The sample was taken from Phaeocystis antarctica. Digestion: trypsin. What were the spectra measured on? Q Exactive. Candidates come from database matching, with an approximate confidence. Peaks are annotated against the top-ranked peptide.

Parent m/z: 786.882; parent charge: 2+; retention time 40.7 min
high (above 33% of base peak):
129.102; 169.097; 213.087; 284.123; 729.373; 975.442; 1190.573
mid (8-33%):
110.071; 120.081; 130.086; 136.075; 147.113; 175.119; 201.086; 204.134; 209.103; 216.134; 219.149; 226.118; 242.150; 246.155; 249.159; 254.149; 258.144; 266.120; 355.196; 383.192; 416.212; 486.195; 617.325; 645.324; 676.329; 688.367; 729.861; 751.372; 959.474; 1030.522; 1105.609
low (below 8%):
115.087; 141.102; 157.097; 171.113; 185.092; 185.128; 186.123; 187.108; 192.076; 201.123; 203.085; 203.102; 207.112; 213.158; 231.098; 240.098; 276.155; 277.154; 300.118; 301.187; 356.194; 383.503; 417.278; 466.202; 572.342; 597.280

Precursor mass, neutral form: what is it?
(m/z − 1.00728) × 2 = 1571.749 Da.

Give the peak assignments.
129.102,y1-H2O
130.086,y1-NH3
147.113,y1
185.092,a2
213.087,b2
258.144,y2-H2O
276.155,y2
284.123,b3
300.118,internal PSD
355.196,a4
383.192,b4
486.195,internal PSDW
645.324,y11++
676.329,y5
729.373,y13++
975.442,y8
1190.573,y10

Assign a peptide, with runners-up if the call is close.
* DPAVSKPSDWVDEK 99%

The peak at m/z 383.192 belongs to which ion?
At m/z 383.192 the ion is b4, which denotes the first 4 residues (DPAV), charge 1+.

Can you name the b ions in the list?
b2, b3 and b4.

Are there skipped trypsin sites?
The peptide contains none.

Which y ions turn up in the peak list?
y1, y2, y5, y8, y10, y11 and y13.